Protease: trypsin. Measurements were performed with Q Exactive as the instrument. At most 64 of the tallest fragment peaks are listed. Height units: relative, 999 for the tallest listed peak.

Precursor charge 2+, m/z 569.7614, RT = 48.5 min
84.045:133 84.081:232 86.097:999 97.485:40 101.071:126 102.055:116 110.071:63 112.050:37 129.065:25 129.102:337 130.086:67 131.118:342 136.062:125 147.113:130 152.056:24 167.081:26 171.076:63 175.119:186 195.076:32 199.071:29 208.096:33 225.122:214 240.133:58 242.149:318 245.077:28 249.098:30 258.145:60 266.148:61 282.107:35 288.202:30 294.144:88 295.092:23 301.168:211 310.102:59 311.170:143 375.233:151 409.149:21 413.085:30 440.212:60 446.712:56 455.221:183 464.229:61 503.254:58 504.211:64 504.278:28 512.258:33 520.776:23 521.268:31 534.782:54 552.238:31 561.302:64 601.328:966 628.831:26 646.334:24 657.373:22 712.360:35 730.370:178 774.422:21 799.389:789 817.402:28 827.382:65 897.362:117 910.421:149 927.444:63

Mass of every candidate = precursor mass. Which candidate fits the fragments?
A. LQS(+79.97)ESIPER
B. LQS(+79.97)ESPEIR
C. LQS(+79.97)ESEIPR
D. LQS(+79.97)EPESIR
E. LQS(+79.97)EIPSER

D; LQS(+79.97)EPESIR.

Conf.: confident
Peak annotations: Imm-E-H2O (84.05), Imm-L/I (86.10), Imm-Q (101.07), Imm-E (102.06), y(1)+ (175.12), b(2)-NH3+ (225.12), b(2)+ (242.15), y(2)+ (288.20), y(5)++ (301.17), b(3)-H3PO4+ (311.17), y(3)+ (375.23), b(3)+ (409.15), b(4)-H3PO4+ (440.21), y(8)-H3PO4++ (464.23), y(8)-H2O++ (504.21), y(4)+ (504.28), parent-H3PO4++ (520.78), y(5)+ (601.33), y(6)-H2O+ (712.36), y(6)+ (730.37), y(7)-H3PO4+ (799.39), y(7)+ (897.36), y(8)-H3PO4+ (927.44)